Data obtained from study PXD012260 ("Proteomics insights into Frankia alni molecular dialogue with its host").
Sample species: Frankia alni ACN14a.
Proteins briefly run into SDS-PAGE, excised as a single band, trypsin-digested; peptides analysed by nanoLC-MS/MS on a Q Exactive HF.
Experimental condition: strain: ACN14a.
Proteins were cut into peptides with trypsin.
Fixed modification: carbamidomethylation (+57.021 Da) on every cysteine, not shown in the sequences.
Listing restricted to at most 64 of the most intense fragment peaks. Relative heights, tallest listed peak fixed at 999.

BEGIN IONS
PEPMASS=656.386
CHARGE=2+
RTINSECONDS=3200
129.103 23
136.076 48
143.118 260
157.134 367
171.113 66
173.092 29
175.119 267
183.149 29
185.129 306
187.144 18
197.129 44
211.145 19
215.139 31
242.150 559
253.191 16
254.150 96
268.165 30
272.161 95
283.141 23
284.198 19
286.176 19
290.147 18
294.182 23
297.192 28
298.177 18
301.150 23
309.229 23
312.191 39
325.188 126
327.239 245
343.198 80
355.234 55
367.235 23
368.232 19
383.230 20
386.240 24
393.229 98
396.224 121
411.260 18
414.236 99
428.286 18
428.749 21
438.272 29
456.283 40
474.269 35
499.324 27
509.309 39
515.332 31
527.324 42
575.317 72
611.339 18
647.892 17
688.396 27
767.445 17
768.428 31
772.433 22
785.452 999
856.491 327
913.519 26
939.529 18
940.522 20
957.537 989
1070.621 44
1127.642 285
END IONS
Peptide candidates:
  ALGITAPITALDR 99%
Chemical formula: C58H102N16O18 | Calculated monoisotopic mass: 1310.7558 Da | Matched intensity: 89% | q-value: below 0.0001 | Protein match: Branched-chain amino acid ABC transporter, amino acid-binding protein (FRAAL3527, Q0RJZ0) | Protein's organism: Frankia alni | Precursor neutral mass: 1310.757 Da
Peak identities: 175.119 y1, 290.147 y2, 474.269 y4, 575.317 y5, 688.396 y6, 785.452 y7, 393.229 y7^2, 856.491 y8, 428.749 y8^2, 957.537 y9, 1070.621 y10, 1127.642 y11, 185.129 b2, 242.150 b3, 355.234 b4, 456.283 b5, 527.324 b6, 767.445 y7-H2O, 768.428 y7-NH3, 939.529 y9-H2O, 438.272 b5-H2O, 509.309 b6-H2O, 157.134 a2, 327.239 a4, 428.286 a5, 499.324 a6, 143.118 int(LG-CO), 171.113 int(LG), 173.092 int(TA), 183.149 int(PI-CO), 187.144 int(IT-CO), 197.129 int(IT-H2O), 211.145 int(PI), 215.139 int(IT), 254.150 int(GIT-H2O), 268.165 int(ITA-H2O), 272.161 int(GIT), 284.198 int(LGI), 286.176 int(ITA), 294.182 int(PIT-H2O), 312.191 int(PIT), 343.198 int(GITA), 383.230 int(ITAP), 611.339 int(PITALD)